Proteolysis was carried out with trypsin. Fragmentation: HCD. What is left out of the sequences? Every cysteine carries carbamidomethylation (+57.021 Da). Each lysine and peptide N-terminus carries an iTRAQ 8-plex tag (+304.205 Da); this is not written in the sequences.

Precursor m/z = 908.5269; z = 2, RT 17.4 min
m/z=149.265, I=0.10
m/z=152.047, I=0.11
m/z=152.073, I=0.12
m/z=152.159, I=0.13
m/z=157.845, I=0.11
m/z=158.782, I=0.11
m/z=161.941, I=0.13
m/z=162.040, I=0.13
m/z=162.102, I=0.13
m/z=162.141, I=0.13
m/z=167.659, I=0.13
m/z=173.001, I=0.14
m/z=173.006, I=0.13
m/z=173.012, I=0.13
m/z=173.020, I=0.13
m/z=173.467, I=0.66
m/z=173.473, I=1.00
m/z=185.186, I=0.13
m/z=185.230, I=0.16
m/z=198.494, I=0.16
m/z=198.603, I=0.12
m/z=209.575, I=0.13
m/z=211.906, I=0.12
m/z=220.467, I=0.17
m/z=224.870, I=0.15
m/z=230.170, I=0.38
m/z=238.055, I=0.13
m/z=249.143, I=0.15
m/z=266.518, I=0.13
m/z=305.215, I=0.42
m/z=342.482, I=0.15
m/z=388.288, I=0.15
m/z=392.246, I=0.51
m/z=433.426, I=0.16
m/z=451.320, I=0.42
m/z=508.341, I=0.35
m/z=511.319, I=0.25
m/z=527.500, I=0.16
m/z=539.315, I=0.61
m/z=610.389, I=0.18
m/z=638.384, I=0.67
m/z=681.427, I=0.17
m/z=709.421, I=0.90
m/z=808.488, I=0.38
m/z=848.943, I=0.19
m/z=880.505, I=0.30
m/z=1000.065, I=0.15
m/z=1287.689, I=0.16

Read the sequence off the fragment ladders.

Precursor m/z 908.5269 at 2+ works out to 1815.039 Da neutral mass.

y series (read from the C-terminus; start 19.018, water plus a proton):
y1 451.320: +432.302 = K(+304.21)
y2 508.341: +57.021 = G
y? 880.505: +372.164 = tentatively W + W
Taking the last y ion from MH+ leaves 935.54 = an unread stretch

Take a proton (1.007) as the start and read the b series from the N-terminus:
b1 392.246: +391.239 = S with the terminal +304.21
b2 539.315: +147.069 = F
b3 638.384: +99.069 = V
b4 709.421: +71.037 = A
b5 808.488: +99.067 = V

Joining the ladders at b 808.488 and y 880.505: 128.06 = Q

Sequence with mass gaps: SFVAVQ{372.164}GK.

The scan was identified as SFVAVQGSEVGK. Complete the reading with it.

372.164: GSEV, 372.164 by calculation
Total: 1815.035 Da calculated, 1815.039 Da from the precursor.

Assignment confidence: very high, 99%
Fragment matches: 709.421 b4; 638.384 b3; 539.315 b2; 392.246 b1; 305.215 intact tag; 451.320 y1; 808.488 b5; 508.341 y2; 880.505 y6; 511.319 a2; 610.389 a3; 681.427 a4